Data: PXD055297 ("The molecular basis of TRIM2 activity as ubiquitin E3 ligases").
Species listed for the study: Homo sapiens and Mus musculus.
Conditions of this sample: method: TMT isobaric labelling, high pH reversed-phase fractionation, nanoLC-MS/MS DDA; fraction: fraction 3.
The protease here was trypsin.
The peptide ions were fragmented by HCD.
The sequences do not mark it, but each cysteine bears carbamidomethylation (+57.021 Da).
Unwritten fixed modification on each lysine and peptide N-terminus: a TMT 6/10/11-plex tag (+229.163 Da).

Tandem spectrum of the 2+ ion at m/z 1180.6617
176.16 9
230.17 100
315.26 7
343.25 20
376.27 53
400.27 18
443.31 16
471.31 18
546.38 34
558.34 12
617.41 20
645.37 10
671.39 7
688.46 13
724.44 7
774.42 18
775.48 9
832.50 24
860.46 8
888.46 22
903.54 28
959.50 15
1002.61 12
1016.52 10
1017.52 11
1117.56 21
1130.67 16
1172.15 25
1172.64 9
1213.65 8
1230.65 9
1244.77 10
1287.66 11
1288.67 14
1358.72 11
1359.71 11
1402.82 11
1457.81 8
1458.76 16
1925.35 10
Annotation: 376.27 -> y1, 546.38 -> y3, 617.41 -> y4, 688.46 -> y5, 775.48 -> y6, 832.50 -> y7, 903.54 -> y8, 1002.61 -> y9, 1130.67 -> y11, 343.25 -> b1, 400.27 -> b2, 471.31 -> b3, 558.34 -> b4, 645.37 -> b5, 774.42 -> b6, 888.46 -> b7, 959.50 -> b8, 1016.52 -> b9, 1117.56 -> b10, 1230.65 -> b11, 1287.66 -> b12, 1358.72 -> b13, 315.26 -> a1, 443.31 -> a3, 860.46 -> a7, 1172.15 -> precursor-NH3^2+, 230.17 -> intact tag, 1017.52 -> b9 isotope, 1288.67 -> b12 isotope
Rank 1: LGASSENAGTLGAVAGSAAGLK
Assignment confidence: almost certain
Could also be: none
Mods: only the fixed ones | Molecular formula: C95[13C]8H176N26[15N]2O34 | Monoisotopic mass: 2359.3113 Da | Matched intensity: 85% | Precursor neutral mass: 2359.309 Da | Termini: one end was not made by the enzyme